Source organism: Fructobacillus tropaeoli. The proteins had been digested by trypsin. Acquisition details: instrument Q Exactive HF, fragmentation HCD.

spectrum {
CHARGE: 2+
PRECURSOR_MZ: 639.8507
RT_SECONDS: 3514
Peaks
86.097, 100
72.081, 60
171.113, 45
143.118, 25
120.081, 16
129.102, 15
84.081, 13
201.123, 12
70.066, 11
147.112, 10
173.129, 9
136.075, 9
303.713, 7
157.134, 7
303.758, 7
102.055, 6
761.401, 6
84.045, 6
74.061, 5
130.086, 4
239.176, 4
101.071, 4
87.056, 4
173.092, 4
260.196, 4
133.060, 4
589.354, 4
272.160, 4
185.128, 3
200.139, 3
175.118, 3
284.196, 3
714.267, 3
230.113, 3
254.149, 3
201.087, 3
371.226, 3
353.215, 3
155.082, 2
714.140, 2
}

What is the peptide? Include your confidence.
1. VALSFGDTEVLK [0.99]

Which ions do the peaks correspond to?
  72.081 Imm-V
  74.061 Imm-T
  84.045 Imm-E-H2O
  84.081 Imm-K-NH3
  86.097 Imm-L/I
  102.055 Imm-E
  120.081 Imm-F
  129.102 y1-H2O
  130.086 y1-NH3
  143.118 a2
  147.112 y1
  157.134 int AL-CO
  171.113 b2
  173.129 int LS-CO
  185.128 int AL
  201.123 int LS
  254.149 int ALS-H2O
  260.196 y2
  272.160 int ALS
  284.196 b3
  353.215 b4-H2O
  371.226 b4
  589.354 y5
  761.401 y7

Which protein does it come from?
ABC-type quaternary amine transporter (FTRO_0050900, A0A3F3H3T1), residues 13 to 24.

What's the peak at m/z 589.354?
The annotation at m/z 589.354 is y5, which stands for the last 5 residues (TEVLK), charge 1+.

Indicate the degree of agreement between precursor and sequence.
The error is +0.1 ppm, given a calculated m/z of 639.8506.

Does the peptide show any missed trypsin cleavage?
No missed cleavages.